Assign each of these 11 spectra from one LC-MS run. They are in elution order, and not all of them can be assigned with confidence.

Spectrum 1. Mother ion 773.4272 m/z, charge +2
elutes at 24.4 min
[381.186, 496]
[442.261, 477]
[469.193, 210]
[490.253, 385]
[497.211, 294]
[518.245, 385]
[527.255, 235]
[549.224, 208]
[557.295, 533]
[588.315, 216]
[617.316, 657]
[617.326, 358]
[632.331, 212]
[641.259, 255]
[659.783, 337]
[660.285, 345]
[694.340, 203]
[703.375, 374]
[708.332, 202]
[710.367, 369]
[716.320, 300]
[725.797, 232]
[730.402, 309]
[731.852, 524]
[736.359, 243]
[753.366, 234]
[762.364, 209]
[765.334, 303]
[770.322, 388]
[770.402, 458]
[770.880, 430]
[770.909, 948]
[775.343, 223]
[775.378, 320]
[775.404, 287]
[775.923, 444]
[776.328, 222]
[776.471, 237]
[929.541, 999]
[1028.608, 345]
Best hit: SGVHHVLIATDVAAR
Match confidence: 90%
Mass error: -1.6 ppm
Peak annotations: b4+ (381.186) | a5+ (490.253) | b5+ (518.245) | b6+ (617.316) | y6+ (632.331) | y7+ (703.375) | b7+ (730.402) | y9+ (929.541) | y10+ (1028.608)

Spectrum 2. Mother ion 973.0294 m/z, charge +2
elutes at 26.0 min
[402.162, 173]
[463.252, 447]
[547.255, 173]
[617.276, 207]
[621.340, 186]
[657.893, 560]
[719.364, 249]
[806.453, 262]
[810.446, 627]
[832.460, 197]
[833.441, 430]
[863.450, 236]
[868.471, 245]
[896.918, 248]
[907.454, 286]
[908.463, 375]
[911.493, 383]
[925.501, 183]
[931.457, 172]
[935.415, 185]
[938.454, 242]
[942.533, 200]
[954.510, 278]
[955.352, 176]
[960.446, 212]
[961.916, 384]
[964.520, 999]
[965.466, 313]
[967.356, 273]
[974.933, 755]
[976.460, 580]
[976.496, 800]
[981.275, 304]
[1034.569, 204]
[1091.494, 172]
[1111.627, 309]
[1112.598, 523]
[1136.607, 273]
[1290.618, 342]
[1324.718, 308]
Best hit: LIQHENVTVTPHLGASTK
Match confidence: 90%
Mass error: +0.7 ppm
Peak annotations: y5+ (463.252) | b5+ (621.340) | y8+ (810.446) | y9+ (911.493) | prec-NH3++ (964.520) | b9+ (1034.569) | y11+ (1111.627) | y13+ (1324.718)

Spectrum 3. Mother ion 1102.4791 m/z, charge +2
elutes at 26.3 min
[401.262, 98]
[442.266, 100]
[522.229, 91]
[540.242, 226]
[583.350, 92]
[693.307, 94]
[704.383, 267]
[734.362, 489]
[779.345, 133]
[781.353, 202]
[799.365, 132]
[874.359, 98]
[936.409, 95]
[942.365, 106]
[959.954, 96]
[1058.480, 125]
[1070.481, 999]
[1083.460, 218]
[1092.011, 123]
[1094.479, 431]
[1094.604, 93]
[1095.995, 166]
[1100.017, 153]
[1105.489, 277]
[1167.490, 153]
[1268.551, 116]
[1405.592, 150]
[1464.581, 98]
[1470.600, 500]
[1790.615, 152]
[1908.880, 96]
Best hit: AYFSATSAHTC[Carbamidomethyl]TGDGNAM[Oxidation]VAR
Match confidence: 90%
Mass error: +0.6 ppm
Peak annotations: b5-H2O+ (522.229) | b5+ (540.242) | y7+ (734.362) | b8-H2O+ (781.353) | b8+ (799.365) | b9+ (936.409) | prec-CH4SO++ (1070.481) | y11+ (1167.490) | y12+ (1268.551) | y13+ (1405.592) | b14+ (1470.600)

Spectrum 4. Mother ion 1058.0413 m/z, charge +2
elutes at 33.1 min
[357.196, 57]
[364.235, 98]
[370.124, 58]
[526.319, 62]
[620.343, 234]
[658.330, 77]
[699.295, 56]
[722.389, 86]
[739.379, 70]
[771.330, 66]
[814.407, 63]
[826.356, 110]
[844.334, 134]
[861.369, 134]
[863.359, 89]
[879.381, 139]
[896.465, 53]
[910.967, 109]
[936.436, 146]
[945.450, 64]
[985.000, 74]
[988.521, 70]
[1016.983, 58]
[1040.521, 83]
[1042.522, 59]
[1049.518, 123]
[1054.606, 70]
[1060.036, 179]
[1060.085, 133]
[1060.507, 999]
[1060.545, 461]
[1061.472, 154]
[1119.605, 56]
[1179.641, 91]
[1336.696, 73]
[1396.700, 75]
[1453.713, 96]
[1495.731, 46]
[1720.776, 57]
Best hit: LIHDDKGSVTISNDGATIMK
Match confidence: 90%
Mass error: +0.1 ppm
Peak annotations: b3+ (364.235) | y6+ (620.343) | b6+ (722.389) | b14-H2O++ (739.379) | b18-NH3++ (910.967) | y9+ (936.436) | b19++ (985.000) | y10+ (1049.518) | b11+ (1179.641) | y13+ (1336.696) | b14+ (1495.731)

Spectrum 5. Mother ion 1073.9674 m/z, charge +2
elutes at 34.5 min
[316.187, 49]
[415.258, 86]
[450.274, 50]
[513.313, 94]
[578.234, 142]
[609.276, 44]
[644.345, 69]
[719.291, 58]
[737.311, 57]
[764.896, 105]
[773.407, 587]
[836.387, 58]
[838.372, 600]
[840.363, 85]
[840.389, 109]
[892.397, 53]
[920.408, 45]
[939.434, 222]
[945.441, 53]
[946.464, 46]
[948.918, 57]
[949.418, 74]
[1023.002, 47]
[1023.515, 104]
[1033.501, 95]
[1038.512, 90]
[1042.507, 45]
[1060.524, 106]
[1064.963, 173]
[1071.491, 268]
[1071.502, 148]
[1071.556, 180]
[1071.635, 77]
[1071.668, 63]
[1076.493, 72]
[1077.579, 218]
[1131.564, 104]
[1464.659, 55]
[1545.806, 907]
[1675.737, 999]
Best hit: YSGGGGGFGGGGSGFGGGGGGGGGGLSR
Match confidence: 60%
Peak annotations: y25++ (920.408) | y13+ (945.441) | y26++ (948.918) | y26++ 13C (949.418) | prec-H2O++ (1064.963) | y20+ (1464.659)

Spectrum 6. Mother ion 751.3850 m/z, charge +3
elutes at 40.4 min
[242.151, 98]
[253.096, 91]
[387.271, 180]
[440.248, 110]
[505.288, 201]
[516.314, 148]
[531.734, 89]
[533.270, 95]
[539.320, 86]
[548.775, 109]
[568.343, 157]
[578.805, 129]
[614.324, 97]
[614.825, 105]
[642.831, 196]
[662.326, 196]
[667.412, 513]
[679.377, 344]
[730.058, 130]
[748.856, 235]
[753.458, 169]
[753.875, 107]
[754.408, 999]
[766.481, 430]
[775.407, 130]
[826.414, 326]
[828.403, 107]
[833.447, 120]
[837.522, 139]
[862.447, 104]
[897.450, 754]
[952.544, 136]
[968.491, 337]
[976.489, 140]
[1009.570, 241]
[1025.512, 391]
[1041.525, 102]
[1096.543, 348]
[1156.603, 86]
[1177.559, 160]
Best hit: KVSGPVVVADGM[Oxidation]AGAAM[Oxidation]YELVR
Match confidence: 99%
Mass error: -0.4 ppm
Peak annotations: y3+ (387.271) | b11++ (505.288) | y4+ (516.314) | y10++ (548.775) | b6+ (568.343) | b12++ (578.805) | b13++ (614.324) | b13++ 13C (614.825) | b14++ (642.831) | b7+ (667.412) | y5+ (679.377) | b8+ (766.481) | y6+ (826.414) | y7-CH4SO+ (833.447) | b9+ (837.522) | y7+ (897.450) | b10+ (952.544) | y8+ (968.491) | b11+ (1009.570) | y9+ (1025.512) | y10+ (1096.543) | b12+ (1156.603)

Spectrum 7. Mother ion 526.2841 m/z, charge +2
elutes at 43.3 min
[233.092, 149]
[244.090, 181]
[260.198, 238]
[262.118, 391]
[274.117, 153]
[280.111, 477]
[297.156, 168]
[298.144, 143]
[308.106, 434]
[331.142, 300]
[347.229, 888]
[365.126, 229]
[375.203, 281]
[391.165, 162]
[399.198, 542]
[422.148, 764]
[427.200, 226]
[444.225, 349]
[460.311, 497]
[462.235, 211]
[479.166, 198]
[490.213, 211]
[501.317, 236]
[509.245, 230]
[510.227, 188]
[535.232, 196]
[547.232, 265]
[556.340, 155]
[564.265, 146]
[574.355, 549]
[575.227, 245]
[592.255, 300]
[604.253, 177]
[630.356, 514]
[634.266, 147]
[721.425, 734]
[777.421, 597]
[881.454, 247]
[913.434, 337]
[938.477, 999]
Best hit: LGC[Carbamidomethyl]FNLSIK
Match confidence: 99%
Mass error: +0.4 ppm
Peak annotations: y2+ (260.198) | b3+ (331.142) | y3+ (347.229) | int. GC[Carbamidomethyl]F (365.126) | int. FNL (375.203) | int. C[Carbamidomethyl]FN (422.148) | y4+ (460.311) | int. FNLS (462.235) | int. C[Carbamidomethyl]FNL (535.232) | y5-H2O+ (556.340) | y5+ (574.355) | b5-NH3+ (575.227) | b5+ (592.255) | y6+ (721.425) | y7+ (881.454) | y8+ (938.477)

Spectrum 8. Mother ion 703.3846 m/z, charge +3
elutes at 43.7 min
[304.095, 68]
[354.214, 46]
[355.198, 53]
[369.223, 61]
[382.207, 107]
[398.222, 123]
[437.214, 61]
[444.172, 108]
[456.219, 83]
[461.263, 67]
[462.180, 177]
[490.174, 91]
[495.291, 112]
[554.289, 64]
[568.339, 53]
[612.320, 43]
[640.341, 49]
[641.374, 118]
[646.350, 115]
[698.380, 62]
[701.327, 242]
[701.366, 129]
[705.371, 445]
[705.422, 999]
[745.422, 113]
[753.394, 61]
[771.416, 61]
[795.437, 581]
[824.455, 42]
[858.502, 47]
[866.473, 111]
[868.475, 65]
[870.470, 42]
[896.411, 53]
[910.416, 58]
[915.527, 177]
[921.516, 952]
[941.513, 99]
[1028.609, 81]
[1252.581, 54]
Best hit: LASTPPPPPPTSVAPSLEPPR
Match confidence: 90%
Mass error: +0.3 ppm
Peak annotations: b4-H2O+ (355.198) | y3+ (369.223) | y7++ (398.222) | b7-H2O+ (646.350) | y6+ (698.380) | y15++ (771.416) | y7+ (795.437) | y8+ (866.473) | y17++ (868.475)

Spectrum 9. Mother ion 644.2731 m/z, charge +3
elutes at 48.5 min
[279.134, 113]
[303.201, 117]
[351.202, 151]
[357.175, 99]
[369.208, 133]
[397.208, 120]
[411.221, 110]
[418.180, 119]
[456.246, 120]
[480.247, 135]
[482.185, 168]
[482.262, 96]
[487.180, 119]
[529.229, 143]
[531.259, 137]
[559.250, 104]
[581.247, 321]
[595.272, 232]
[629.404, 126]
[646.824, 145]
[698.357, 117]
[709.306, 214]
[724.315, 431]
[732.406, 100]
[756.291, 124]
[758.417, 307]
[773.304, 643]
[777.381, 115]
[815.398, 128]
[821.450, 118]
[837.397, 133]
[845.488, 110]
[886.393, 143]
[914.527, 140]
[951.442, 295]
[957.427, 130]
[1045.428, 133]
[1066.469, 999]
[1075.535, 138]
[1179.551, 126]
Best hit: GSDWLGDQDAIQYM[Oxidation]C[Carbamidomethyl]R
Match confidence: 90%
Mass error: -0.6 ppm
Peak annotations: y3+ (482.185) | a5+ (531.259) | b5+ (559.250) | y4-CH4SO+ (581.247) | y5-CH4SO+ (709.306) | y5+ (773.304) | y6+ (886.393) | y7+ (957.427) | b10+ (1045.428)

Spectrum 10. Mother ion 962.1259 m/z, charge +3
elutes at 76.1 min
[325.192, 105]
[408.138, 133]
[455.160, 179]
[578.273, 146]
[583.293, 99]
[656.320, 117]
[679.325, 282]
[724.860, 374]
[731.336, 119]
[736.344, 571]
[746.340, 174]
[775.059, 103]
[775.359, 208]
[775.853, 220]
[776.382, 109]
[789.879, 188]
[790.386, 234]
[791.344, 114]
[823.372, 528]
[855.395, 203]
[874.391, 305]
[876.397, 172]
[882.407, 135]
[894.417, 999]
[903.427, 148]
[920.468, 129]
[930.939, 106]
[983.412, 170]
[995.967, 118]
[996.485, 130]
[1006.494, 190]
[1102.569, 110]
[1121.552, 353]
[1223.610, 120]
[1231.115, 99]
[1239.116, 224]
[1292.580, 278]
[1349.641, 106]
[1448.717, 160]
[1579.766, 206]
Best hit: EDYPQLQFEAAWALTNIASGTSENTK
Match confidence: 90%
Mass error: -0.1 ppm
Peak annotations: b3+ (408.138) | y5+ (578.273) | y6+ (679.325) | y7+ (736.344) | b6+ (746.340) | y8+ (823.372) | b7+ (874.391) | y9-H2O+ (876.397) | y9+ (894.417) | y11+ (1121.552) | y23++ (1239.116) | b11+ (1292.580)

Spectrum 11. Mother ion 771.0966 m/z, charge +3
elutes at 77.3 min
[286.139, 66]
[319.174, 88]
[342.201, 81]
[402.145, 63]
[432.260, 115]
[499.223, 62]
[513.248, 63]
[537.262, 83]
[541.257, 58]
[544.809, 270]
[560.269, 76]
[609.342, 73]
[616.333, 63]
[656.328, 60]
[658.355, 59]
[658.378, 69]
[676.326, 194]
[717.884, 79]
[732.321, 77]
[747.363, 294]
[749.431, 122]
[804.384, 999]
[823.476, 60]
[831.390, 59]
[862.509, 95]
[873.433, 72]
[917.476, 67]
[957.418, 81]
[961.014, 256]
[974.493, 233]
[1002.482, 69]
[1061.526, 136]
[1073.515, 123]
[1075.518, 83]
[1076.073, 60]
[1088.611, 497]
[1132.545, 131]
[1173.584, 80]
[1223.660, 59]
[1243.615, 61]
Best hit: MAPPLVTLLSAEPEIQYVALR
Match confidence: 90%
Mass error: +1.0 ppm
Peak annotations: y9++ (544.809) | b6+ (609.342) | y6+ (749.431) | b8+ (823.476) | y7+ (862.509) | y9+ (1088.611)

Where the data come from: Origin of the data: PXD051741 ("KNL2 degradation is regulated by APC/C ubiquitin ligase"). The biological material was derived from Arabidopsis thaliana. Recorded for this sample: extract: IgG bead affinity purification, in-gel tryptic digest. Enzymatic digestion was performed using trypsin. Acquired on maXis.